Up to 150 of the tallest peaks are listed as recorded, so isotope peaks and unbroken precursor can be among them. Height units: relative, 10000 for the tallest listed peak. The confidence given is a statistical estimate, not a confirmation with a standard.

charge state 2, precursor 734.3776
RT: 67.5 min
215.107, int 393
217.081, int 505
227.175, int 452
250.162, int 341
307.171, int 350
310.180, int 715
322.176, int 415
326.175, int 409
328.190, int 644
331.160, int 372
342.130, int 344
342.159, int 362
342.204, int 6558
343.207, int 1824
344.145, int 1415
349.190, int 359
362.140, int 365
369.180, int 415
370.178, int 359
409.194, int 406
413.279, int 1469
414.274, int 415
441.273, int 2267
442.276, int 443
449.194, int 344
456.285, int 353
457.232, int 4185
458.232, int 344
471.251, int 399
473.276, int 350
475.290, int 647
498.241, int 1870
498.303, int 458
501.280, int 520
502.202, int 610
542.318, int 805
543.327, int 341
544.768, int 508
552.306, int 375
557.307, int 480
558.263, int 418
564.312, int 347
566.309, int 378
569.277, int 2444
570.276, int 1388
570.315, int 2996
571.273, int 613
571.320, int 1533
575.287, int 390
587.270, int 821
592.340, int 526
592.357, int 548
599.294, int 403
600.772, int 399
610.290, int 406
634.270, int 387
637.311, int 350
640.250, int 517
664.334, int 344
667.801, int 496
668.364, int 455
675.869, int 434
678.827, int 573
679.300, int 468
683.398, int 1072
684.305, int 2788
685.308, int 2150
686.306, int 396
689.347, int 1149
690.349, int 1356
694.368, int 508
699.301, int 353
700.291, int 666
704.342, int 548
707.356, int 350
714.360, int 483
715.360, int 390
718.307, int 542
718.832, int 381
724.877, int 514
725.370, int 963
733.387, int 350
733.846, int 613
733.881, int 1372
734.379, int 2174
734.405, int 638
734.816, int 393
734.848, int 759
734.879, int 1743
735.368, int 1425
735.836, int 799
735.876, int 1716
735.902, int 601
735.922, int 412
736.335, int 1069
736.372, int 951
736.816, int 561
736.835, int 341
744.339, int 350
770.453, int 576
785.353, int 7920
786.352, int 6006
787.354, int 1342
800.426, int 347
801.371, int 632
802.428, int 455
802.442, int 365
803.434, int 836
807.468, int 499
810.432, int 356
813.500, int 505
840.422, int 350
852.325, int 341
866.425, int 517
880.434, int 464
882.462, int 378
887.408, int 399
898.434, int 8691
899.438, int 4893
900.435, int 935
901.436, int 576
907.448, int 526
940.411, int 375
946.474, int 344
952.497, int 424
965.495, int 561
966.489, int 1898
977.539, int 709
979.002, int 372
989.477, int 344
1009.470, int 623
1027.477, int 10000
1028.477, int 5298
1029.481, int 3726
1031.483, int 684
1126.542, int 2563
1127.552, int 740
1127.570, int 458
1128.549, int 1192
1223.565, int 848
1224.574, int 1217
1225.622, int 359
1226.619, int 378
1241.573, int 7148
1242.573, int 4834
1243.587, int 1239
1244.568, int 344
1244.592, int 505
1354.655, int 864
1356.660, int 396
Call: LLDVELTDAGMYK
Posterior probability: 0.99
Modified residues: none
Chemical formula: C65H106N14O22S
Error: +5.4 ppm
Explained intensity: 67%
Protein match: Ig-like domain-containing protein (EDS130_LOCUS21948, A0A814RWQ2)
Residues: 4670-4682
Neutral mass: 1466.741 Da
Ions assigned: 217.081 int(TD), 227.175 b2, 310.180 y2, 342.204 b3, 343.207 b3 M+1, 344.145 int(DVE), 413.279 a4, 441.273 b4, 442.276 b4 M+1, 457.232 int(LDVE), 458.232 int(LDVE) M+1, 498.241 y4, 542.318 a5, 552.306 b5-H2O, 569.277 y5, 570.276 y5 M+1, 570.315 b5, 571.273 y5 M+2, 571.320 b5 M+1, 683.398 b6, 684.305 y6, 685.308 y6 M+1, 686.306 y6 M+2, 725.370 prec-H2O^2, 734.379 prec^2, 785.353 y7, 786.352 y7 M+1, 787.354 y7 M+2, 880.434 y8-H2O, 898.434 y8, 899.438 y8 M+1, 900.435 y8 M+2, 901.436 y8 M+3, 952.497 b9-H2O, 1009.470 y9-H2O, 1027.477 y9, 1028.477 y9 M+1, 1029.481 y9 M+2, 1126.542 y10, 1127.552 y10 M+1, 1223.565 y11-H2O, 1224.574 y11-H2O M+1, 1241.573 y11, 1242.573 y11 M+1, 1243.587 y11 M+2, 1244.592 y11 M+3, 1354.655 y12

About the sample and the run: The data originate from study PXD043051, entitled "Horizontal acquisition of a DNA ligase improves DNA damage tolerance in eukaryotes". The analysed material came from Adineta vaga. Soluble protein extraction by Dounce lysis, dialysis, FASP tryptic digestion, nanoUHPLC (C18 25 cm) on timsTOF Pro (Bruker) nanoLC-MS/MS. Conditions of this sample: material: whole animal soluble protein extract. The proteins were cleaved with trypsin. These spectra were measured on timsTOF Pro.